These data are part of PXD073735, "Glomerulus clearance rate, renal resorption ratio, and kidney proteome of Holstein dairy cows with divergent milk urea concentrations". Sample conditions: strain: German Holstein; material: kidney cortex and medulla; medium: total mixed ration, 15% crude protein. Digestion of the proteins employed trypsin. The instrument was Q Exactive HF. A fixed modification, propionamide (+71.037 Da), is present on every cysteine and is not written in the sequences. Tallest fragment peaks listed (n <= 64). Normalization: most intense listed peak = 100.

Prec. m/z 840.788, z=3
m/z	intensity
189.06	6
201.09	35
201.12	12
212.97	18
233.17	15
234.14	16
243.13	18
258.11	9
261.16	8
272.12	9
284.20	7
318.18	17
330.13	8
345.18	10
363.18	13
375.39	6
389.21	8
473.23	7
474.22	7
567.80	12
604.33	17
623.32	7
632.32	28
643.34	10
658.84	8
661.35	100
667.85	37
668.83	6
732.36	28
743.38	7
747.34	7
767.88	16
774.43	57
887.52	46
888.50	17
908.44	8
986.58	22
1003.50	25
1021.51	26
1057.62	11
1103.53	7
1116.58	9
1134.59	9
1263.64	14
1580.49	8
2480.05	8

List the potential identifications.
FLGATTDTTILEAEAVLLGLQESK
Posterior probability: 99%
Lower-ranked matches: none

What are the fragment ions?
y6 (661.35), y7 (774.43), y8 (887.52), internal-EA (201.09), b10 (1021.51), b10-H2O (1003.50), y9 (986.58), internal-LE (243.13), b3 (318.18), y5 (604.33), y2 (234.14), a2 (233.17), b12 (1263.64), y3 (363.18), y10 (1057.62), y6-H2O (643.34), y3-H2O (345.18), b11 (1134.59), internal-QE (258.11), internal-AEA (272.12), b11-H2O (1116.58), b2 (261.16), b9 (908.44), internal-EAE (330.13), b4 (389.21), y4-H2O (473.23), y4-NH3 (474.22), internal-AVL (284.20)

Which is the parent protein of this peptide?
Small ribosomal subunit protein bS1m (MRPS28, P82928), residues 154 to 177.

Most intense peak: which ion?
Ion: y6. m/z: 661.35. Corresponds to the last 6 residues (GLQESK), charge 1+.

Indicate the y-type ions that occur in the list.
y2, y3, y5, y6, y7, y8, y9 and y10.

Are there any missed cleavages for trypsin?
No, none.